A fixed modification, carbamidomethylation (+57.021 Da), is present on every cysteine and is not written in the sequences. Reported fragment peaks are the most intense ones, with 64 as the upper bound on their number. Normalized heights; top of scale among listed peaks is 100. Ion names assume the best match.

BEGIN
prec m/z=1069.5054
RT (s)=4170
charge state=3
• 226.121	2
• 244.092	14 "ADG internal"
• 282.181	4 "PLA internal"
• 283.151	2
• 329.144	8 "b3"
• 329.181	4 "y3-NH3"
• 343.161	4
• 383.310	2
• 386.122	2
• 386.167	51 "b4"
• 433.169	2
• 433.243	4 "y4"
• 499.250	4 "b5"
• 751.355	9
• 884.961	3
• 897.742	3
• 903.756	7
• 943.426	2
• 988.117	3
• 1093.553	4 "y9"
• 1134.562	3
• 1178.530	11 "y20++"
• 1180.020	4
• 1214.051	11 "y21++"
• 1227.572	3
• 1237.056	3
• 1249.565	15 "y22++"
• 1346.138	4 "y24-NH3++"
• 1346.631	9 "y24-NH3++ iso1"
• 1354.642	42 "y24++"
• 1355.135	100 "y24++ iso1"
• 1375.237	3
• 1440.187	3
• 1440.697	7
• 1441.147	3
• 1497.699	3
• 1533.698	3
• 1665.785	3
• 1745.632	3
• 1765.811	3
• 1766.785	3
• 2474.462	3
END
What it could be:
1. [Carbamyl]-VADGLPLAASMQEDEQSGRDLQQYQSQAK	0.90
PTMs: carbamylation on the N-terminus
Matched intensity: 76%
Protein match: Vesicle-trafficking protein SEC22b (SEC22B, O75396)
Protein's organism: Homo sapiens
Precursor neutral mass: 3205.494 Da
Order taken from the database: V1-D3, P6-L7, S10-D20, L21-Q25, S26-K29

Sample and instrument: The sample was obtained from Homo sapiens. Recorded for this sample: strain: U2OS; treatment: untreated; time: 0 h; extract: His10-SUMO-2 conjugate purification (denaturing). The protease here was trypsin. Dissociation method: HCD.